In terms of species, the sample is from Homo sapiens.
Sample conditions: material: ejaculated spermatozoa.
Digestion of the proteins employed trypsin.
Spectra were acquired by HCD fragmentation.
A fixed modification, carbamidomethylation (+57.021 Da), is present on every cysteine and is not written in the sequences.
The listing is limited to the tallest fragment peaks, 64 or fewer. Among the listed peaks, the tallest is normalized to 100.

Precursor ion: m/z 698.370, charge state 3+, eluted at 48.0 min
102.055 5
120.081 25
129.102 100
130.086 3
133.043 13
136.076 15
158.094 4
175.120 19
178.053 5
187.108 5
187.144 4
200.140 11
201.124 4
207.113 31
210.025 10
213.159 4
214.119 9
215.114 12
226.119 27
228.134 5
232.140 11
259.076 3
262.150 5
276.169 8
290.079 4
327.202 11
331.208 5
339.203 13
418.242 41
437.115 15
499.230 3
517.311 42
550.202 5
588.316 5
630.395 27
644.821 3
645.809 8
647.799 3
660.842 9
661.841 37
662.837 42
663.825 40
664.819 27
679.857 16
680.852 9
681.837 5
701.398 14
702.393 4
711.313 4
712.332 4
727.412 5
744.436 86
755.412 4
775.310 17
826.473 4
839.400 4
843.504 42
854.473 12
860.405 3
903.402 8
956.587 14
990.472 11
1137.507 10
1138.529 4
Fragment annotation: 175.12 is y1 +R, 232.14 is y2 +G, 331.21 is y3 +V, 418.24 is y4 +S, 517.31 is y5 +V, 630.40 is y6 +L, 744.44 is y7 +N, 843.50 is y8 +V, 956.59 is y9 +I, 588.32 is b5, 701.40 is b6 +I, 990.47 is b8 +CE, 1137.51 is b9 +M(+15.99), 158.09 is y1-NH3, 215.11 is y2-NH3, 727.41 is y7-NH3, 826.47 is y8-NH3, 207.11 is a2, 187.11 is int(VS), 200.14 is int(NL-CO), 213.16 is int(IV), 214.12 is int(VN), 226.12 is int(PQ), 228.13 is int(NL), 276.17 is int(FK), 290.08 is int(CE), 327.20 is int(IVN), 339.20 is int(PQI), 437.12 is int(CEM(+15.99)), 499.23 is int(PQIC), 550.20 is int(ICEM(+15.99)), 775.31 is int(PQICEM(+15.99)), 102.06 is immonium E, 120.08 is immonium F, 133.04 is immonium C(cam)
Suggested sequence: SFKPQICEM(+15.99)IVNLVSVGR, 99%
Elemental formula: C91H153N25O27S2 | Calculated mass: 2092.0809 Da | Share of listed intensity explained: 59% | Protein match: Dynein axonemal heavy chain 8 (DNAH8, Q96JB1) | Protein positions: 2620-2637 | Order not fixed by the main ion series: S1-Q5, C7-E8